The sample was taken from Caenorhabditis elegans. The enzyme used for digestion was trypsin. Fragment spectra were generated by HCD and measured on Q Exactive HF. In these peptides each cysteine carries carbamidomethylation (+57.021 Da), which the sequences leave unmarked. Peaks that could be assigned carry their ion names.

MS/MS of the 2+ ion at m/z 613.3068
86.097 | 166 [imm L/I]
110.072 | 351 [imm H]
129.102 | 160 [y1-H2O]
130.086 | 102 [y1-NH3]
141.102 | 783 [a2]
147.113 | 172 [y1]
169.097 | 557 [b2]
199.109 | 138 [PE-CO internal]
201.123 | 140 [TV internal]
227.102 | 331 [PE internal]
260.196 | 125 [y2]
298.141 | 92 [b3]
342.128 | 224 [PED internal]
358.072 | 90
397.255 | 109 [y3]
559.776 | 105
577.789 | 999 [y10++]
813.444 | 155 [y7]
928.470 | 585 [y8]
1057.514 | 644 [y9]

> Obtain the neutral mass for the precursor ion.
That works out to 1224.599 Da: (m/z − 1.00728) × 2.

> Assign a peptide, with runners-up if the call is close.
APEDSTVEHIK
Certainty: 0.99

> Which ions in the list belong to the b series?
b2 and b3.